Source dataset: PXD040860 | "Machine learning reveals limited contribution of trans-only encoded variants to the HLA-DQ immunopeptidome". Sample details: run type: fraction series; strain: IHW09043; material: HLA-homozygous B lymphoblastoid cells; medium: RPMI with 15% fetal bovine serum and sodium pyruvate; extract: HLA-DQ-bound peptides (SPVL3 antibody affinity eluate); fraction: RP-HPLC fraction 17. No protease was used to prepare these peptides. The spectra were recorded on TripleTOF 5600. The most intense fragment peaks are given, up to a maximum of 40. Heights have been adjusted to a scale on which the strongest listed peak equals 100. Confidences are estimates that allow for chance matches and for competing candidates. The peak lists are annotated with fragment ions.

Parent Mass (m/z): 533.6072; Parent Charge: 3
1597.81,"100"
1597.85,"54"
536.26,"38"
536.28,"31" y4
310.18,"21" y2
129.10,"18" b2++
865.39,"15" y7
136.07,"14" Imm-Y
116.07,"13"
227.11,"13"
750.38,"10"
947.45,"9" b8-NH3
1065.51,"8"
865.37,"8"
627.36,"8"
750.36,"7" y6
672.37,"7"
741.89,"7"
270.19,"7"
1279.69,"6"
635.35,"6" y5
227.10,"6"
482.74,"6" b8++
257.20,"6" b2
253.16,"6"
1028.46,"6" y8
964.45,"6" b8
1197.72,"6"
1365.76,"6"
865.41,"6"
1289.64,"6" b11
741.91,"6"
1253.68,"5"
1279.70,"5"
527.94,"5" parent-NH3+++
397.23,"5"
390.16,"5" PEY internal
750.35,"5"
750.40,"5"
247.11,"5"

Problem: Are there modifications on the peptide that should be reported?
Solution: No, nothing to report.

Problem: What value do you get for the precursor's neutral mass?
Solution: First m/z − 1.00728, then × 3: 1597.800 Da.

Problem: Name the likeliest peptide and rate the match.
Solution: KKSVQYDDVPEYK [0.99]